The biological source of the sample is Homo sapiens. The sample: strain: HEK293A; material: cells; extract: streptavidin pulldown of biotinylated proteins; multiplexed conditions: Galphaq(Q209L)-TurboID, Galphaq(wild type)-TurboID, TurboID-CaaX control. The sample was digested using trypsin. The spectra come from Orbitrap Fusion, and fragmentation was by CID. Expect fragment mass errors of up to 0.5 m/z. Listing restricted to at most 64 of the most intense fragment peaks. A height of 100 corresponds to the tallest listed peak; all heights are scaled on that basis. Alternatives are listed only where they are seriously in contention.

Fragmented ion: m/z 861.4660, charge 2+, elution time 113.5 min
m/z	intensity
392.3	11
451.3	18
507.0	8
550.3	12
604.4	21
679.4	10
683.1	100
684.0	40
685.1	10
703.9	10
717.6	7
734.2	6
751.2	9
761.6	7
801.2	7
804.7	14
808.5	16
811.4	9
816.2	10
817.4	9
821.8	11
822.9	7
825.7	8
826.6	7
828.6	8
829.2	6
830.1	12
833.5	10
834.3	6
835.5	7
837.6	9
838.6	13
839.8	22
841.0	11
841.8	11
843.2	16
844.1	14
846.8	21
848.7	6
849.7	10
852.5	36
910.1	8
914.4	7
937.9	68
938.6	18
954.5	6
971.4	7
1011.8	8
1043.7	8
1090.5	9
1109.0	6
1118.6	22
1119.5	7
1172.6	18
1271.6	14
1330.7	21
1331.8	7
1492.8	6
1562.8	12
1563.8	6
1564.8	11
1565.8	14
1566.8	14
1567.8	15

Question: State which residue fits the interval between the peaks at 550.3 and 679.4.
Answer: gap=129.1; residue=glutamate (E); residue mass=129.0

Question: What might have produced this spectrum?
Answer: (+304.21)-SPDFYEEVK(+304.21) (very high)

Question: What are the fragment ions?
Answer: 392.3 b1 | 451.3 y1 | 550.3 y2 | 604.4 b3 | 679.4 y3 | 808.5 y4 | 852.5 precursor-H2O++ | 914.4 b5 | 954.5 y5-NH3 | 1043.7 b6 | 1118.6 y6 | 1119.5 y6 M+1 | 1172.6 b7 | 1271.6 b8 | 1330.7 y8 | 1331.8 y8 M+1

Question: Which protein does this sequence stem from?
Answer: Dedicator of cytokinesis protein 8 (DOCK8, Q8NF50), residues 624 to 632.

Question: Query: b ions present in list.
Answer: b1, b3, b5, b6, b7 and b8.